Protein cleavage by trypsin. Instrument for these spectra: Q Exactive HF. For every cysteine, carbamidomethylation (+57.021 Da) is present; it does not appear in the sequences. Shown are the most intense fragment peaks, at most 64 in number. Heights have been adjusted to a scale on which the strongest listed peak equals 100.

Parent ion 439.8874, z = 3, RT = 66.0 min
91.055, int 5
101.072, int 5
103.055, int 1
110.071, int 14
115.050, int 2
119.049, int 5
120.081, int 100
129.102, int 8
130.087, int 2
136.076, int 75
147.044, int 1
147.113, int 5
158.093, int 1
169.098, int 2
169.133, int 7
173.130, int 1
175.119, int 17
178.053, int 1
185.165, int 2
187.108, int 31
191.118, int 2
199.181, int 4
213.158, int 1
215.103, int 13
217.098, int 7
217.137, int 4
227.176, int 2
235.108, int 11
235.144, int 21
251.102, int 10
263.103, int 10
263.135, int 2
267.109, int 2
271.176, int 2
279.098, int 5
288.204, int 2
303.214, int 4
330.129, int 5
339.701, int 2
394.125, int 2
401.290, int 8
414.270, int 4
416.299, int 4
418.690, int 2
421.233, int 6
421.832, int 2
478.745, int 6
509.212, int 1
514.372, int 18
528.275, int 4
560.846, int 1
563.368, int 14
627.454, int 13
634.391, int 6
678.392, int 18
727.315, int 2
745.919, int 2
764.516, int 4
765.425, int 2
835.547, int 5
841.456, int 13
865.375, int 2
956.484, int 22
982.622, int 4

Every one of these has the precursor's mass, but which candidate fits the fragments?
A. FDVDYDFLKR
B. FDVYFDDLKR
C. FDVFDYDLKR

It is A, FDVDYDFLKR. Ion types: b and y; matched: 12 for A, 7 for B and 7 for C.

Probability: 99%
Annotation:
y1: 175.119
y2: 303.214
y3: 416.299
y4: 563.368
y5: 678.392
y5²⁺: 339.701
y6: 841.456
y6²⁺: 421.233
y7: 956.484
y7²⁺: 478.745
y8²⁺: 528.275
b2: 263.103
y1-NH3: 158.093
a2: 235.108
DV-CO internal: 187.108
DV internal: 215.103
DY-CO internal: 251.102
DY internal: 279.098
DVD internal: 330.129
DYD internal: 394.125
imm F: 120.081
imm Y: 136.076